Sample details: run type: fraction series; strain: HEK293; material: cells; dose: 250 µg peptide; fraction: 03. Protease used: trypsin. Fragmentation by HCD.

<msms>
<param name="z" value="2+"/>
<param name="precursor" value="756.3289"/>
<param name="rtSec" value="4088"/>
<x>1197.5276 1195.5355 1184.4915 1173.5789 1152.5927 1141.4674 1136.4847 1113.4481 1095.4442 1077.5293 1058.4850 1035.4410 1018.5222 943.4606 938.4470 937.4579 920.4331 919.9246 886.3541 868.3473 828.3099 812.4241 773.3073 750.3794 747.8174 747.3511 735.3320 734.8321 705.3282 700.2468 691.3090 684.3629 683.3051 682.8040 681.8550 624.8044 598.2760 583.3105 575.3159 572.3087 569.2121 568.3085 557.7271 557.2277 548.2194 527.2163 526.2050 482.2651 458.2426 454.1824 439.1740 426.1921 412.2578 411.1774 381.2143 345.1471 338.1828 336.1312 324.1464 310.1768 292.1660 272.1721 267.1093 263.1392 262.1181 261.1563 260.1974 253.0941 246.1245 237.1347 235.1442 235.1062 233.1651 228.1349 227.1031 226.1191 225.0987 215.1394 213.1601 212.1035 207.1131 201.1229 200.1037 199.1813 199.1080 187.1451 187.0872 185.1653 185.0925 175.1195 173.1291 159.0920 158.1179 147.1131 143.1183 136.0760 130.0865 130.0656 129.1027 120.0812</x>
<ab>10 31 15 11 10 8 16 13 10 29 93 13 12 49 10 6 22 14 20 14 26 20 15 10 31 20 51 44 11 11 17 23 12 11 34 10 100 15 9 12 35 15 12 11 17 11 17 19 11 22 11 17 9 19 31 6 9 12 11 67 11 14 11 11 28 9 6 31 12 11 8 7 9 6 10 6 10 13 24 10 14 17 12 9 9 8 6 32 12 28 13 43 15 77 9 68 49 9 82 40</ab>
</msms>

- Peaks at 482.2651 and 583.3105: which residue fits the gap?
  The interval measures 101.0454 and matches threonine (T), residue mass 101.0477.

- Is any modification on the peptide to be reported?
  Yes. On the peptide: carbamylation on the N-terminus.

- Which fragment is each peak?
  147.11	y1 +K
310.18	y2 +Y
381.21	y3 +A
482.27	y4 +T
583.31	y5 +T
684.36	y6 +T
812.42	y7 +Q
943.46	y8 +M
1058.49	y9 +D
1195.54	y10 +H
598.28	y10^2
691.31	y11^2 +W
454.18	b3 +(carb)-SWH
569.21	b4 +D
700.25	b5 +M
828.31	b6 +Q
129.10	y1-H2O
130.09	y1-NH3
292.17	y2-H2O
682.80	y11-NH3^2
1113.45	b9-H2O
557.23	b9-H2O^2
557.73	b9-NH3^2
1184.49	b10-H2O
426.19	a3
747.82	p-NH3^2
207.11	internal-AY-CO
225.10	internal-HD-CO
235.11	internal-AY
253.09	internal-HD
324.15	internal-WH
439.17	internal-WHD
136.08	imm Y
159.09	imm W
683.31	y11-NH3^2 M+1

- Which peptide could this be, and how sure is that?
  * (carb)-SWHDMQTTTAYK (almost certain, 99%)

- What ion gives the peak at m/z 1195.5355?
  It is y10 at m/z 1195.5355: the last 10 residues (HDMQTTTAYK), charge 1+.

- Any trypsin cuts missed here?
  No.

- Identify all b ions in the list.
  b3, b4, b5 and b6.